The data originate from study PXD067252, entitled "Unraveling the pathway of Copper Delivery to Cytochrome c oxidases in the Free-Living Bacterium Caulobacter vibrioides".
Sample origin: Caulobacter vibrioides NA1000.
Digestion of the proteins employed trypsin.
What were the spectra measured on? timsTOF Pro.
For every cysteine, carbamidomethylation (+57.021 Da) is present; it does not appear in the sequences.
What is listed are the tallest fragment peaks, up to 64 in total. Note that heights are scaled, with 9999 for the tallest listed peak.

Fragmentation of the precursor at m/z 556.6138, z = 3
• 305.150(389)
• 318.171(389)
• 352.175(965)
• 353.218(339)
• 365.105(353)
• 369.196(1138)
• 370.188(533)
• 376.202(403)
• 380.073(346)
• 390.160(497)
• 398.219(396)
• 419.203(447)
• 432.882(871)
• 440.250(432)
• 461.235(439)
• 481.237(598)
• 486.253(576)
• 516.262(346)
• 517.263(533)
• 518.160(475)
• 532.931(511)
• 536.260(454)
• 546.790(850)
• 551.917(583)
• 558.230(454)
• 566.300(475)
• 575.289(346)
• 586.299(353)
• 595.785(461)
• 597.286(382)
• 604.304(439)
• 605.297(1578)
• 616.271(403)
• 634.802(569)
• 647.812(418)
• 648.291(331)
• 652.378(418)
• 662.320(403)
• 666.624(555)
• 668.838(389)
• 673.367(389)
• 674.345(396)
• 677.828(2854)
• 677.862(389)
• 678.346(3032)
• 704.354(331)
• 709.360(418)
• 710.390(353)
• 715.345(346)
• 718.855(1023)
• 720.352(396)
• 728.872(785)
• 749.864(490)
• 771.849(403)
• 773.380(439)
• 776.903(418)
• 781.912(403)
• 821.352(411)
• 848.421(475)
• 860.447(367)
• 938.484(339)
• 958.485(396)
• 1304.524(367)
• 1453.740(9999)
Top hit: DVVFDRGSYIFHGR (high)
Modified residues: none | Formula: C76H110N22O21 | Calculated mass: 1666.8216 Da | Protein: Large ribosomal subunit protein uL18 (rplR, B8H4F0) | Location: 88-101 | Species: Caulobacter vibrioides
Peak assignments:
* 352.175 = y3-NH3
* 369.196 = y3
* 398.219 = internal-IFH
* 419.203 = internal-FDR
* 461.235 = b4
* 516.262 = y4
* 546.790 = y9²⁺
* 595.785 = y10-NH3²⁺
* 604.304 = y10²⁺
* 668.838 = y11-H2O²⁺
* 677.828 = y11²⁺
* 715.345 = b6-NH3
* 718.855 = b12²⁺
* 776.903 = y13²⁺
* 1453.740 = y12